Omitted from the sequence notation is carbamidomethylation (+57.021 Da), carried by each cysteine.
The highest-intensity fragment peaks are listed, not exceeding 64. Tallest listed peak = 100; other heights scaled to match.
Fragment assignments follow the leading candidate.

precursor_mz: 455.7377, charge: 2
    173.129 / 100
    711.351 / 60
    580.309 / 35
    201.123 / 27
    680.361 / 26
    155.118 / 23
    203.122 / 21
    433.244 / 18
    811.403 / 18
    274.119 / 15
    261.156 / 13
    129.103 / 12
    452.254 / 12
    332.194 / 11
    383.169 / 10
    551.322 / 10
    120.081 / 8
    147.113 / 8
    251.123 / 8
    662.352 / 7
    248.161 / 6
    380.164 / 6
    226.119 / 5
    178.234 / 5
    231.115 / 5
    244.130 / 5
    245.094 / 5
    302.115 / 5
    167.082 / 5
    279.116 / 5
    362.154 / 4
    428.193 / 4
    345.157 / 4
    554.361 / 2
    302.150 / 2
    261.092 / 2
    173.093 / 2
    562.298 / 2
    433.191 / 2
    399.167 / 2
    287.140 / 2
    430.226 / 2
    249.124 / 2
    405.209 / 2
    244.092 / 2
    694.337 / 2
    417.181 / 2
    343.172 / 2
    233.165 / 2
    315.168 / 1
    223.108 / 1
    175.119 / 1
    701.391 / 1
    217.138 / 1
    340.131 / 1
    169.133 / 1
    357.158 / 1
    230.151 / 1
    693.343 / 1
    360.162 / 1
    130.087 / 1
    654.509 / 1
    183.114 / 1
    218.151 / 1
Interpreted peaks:
147.113 y1 +K
248.161 y2 +T
452.254 y4 +GF
551.322 y5 +V
680.361 y6 +E
811.403 y7 +M
231.115 b2 +VM
360.162 b3 +E
129.103 y1-H2O
130.087 y1-NH3
230.151 y2-H2O
662.352 y6-H2O
203.122 a2
417.181 internal MEVG
120.081 Imm-F
Match: VMEVGFTK
Estimated confidence: high, 99%
Formula: C41H67N9O12S; Error: -2.4 ppm; Explained intensity: 25%; Cleavages seen: 6 of 7; From protein: Transducin beta-like protein 2 isoform X2 (LOC113498650, A0A7E5W204); Position in protein: 262-269; Taxon: Trichoplusia ni; Precursor neutral mass: 909.461 Da; Order taken from the database: G5-F6

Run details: Species in the dataset: Spodoptera frugiperda and Trichoplusia ni. Conditions of this sample: strain: High Five; material: cells; extract: tryptic peptides, high pH reversed-phase prefractionated; method: MaxQuant Andromeda peak list, HCD FTMS. Digest: trypsin. Fragment peaks have been charge-reduced to 1+ wherever their charge could be determined.